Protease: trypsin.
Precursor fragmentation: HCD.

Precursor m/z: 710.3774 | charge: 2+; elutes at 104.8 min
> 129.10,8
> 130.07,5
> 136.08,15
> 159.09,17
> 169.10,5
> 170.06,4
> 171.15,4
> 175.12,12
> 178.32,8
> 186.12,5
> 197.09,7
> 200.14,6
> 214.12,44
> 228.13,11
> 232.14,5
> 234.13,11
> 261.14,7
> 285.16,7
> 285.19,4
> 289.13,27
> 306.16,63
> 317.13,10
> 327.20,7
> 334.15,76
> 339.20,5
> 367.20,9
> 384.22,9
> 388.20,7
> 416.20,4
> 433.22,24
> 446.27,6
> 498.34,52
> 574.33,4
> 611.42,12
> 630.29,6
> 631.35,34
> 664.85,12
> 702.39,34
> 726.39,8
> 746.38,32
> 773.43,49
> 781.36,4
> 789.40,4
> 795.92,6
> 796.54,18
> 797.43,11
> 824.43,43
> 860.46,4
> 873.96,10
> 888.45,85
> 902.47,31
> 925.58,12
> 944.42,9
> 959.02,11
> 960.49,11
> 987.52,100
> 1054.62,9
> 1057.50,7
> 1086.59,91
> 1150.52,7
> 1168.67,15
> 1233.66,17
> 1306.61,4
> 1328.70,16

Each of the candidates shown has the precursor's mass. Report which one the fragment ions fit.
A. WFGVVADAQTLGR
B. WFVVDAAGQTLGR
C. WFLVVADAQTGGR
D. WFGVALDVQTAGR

Answer: B
Looking at matched b and y ions, we get 7 for A, 14 for B, 6 for C and 9 for D.

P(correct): 90%
Peaks accounted for:
ion	m/z
y1	175.12
y2	232.14
y4	446.27
y5	574.33
y6	631.35
y7	702.39
y8	773.43
y9	888.45
y10	987.52
y11	1086.59
y12	1233.66
b2	334.15
b3	433.22
b7	789.40
b10-H2O	1057.50
a2	306.16
W immonium	159.09